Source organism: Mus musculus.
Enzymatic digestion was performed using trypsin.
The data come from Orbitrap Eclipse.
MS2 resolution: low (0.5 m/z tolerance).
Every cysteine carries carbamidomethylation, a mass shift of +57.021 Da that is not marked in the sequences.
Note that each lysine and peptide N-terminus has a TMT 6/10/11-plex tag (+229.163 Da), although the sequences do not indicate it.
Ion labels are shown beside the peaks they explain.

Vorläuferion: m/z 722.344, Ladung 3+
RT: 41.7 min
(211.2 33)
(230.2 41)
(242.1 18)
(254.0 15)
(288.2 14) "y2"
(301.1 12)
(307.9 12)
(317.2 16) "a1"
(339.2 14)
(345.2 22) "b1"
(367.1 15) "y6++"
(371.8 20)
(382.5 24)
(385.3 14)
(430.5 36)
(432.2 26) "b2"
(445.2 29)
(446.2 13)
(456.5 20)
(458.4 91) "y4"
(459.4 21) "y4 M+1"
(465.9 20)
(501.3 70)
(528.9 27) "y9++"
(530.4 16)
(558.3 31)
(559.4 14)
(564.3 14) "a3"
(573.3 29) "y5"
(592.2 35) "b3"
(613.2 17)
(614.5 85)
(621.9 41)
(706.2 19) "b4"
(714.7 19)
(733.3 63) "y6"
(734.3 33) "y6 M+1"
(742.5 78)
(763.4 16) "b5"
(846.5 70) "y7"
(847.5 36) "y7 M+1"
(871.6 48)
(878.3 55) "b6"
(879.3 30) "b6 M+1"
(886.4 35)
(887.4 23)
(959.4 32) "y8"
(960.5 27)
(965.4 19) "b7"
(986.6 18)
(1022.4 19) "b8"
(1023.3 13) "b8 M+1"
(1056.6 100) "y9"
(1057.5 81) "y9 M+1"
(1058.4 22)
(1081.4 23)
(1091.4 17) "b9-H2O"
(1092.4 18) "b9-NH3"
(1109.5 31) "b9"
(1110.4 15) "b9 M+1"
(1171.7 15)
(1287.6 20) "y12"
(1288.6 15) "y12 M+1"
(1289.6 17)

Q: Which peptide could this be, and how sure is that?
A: {"DSCNGDSGSPLLCDGILR": "confident, 99%"}

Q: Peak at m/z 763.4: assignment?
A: mz=763.4; ion=b5; description=the first 5 residues (DSCNG), charge 1+